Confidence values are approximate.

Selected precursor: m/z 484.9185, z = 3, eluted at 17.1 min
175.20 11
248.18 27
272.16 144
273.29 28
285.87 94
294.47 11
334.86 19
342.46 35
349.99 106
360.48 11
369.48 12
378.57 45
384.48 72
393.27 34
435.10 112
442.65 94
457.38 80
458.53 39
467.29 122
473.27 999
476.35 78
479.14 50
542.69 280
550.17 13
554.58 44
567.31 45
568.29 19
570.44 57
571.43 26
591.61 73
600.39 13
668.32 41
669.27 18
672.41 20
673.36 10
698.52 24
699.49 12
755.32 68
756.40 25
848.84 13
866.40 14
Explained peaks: {"y1": 175.20, "y2": 272.16, "y4": 567.31, "y5": 668.32, "y6": 755.32, "y7++": 442.65, "b2": 457.38, "b4": 698.52, "b4++": 349.99, "b5-H2O++": 384.48, "b6-H2O++": 435.10, "b8-H3PO4++": 542.69, "y5-H3PO4++ or b3++": 285.87, "prec-H2O+++": 479.14, "y4 M+1": 568.29, "y5 M+1": 669.27, "b4 M+1": 699.49, "y6 M+1": 756.40}
Ranking:
  (tmt)-QVLQSTQS(ph)PR: confident
Modifications: a TMT 6/10/11-plex tag on the N-terminus and phosphorylation on S8; Elemental formula: C55[13C]4H103N17[15N]O22P; Calculated mass: 1451.7336 Da; Error: +0.0 ppm; Matched intensity: 43%; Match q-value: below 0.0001; Source protein: PALM2-AKAP2 fusion protein (PALM2AKAP2, Q9Y2D5); Protein positions: 972-981; Order not shown by the fragments: Q1-V2, Q7-S8

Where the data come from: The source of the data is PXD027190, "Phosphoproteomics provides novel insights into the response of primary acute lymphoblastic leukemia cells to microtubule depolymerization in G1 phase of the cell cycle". Biological source: Homo sapiens. Recorded for this sample: strain: ALL-5 primary acute lymphoblastic leukemia cells; material: cells (G1 phase, elutriated); health: acute lymphoblastic leukemia; medium: Iscove's Modified Dulbecco's Medium with supplements; extract: phosphopeptide enriched (TiO2 and Fe-NTA). Protein cleavage by trypsin. Instrument of acquisition: Orbitrap Fusion Lumos. MS2 resolution: low (0.5 m/z tolerance).